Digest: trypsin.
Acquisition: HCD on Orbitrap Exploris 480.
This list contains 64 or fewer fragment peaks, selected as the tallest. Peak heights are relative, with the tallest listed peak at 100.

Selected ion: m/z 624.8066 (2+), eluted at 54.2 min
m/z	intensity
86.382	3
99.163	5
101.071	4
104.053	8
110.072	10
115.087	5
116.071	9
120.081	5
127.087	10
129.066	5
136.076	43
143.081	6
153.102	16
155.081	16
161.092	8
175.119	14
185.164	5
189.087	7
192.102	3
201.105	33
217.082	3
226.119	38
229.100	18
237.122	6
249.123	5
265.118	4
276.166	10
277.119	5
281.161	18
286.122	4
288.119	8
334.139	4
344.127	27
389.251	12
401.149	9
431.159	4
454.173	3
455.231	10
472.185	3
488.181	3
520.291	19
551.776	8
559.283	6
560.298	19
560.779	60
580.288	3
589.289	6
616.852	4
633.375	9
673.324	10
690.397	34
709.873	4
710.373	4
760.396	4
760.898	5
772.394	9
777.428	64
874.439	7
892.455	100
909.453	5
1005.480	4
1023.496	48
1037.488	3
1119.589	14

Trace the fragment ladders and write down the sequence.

At charge 2+, a precursor m/z of 624.8066 gives a neutral mass of 1247.599 Da.

Start at 19.018 (water plus a proton) and follow the y series from the C-terminus:
y1 175.119: +156.101 = R
y2 276.166: +101.047 = T
y3 389.251: +113.085 = L/I
y4 520.291: +131.040 = M
y5 633.375: +113.084 = L/I
y6 690.397: +57.022 = G
y7 777.428: +87.031 = S
y8 892.455: +115.027 = D
y9 1023.496: +131.041 = M
End of the y ladder to MH+: 225.11 = possibly P + Q

In the b series, reading runs from the N-terminus and begins at a proton (1.007):
b ion 129.066: +128.059 = possibly Q, or A + G
b ion 226.119: +97.053 = P
b ion 472.185: +246.066 = possibly D + M

Partial sequence: <gap 128.059>PMDSGLMLTR. Leu and Ile weigh the same, so both are written L.

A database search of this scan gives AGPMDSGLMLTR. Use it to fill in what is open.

Gap 128.059 -> AG (128.059)
Peptide mass: 1247.600 Da (calculated).

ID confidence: near certain, 99%
Ion assignments:
175.12: y1 +R
276.17: y2 +T
389.25: y3 +L
520.29: y4 +M
633.38: y5 +L
690.40: y6 +G
777.43: y7 +S
892.46: y8 +D
1023.50: y9 +M
560.78: y10²⁺ +P
589.29: y11²⁺ +G
129.07: b2 +AG
226.12: b3 +P
472.19: b5 +MD
760.40: y7-NH3
874.44: y8-H2O
1005.48: y9-H2O
551.78: y10-H2O²⁺
580.29: y11-H2O²⁺
454.17: b5-H2O
101.07: a2
127.09: internal GP-CO
155.08: internal GP
201.11: internal PM-CO
229.10: internal PM
286.12: internal GPM
344.13: internal PMD
401.15: internal GPMD
431.16: internal PMDS
488.18: internal PMDSG
104.05: immonium M
Probable second peptide in the scan: STYTDALPLHVNPETGR (3+), giving b2 189.09, y5 559.28, y6 673.32, y7 772.39, y8 909.45, y10 1119.59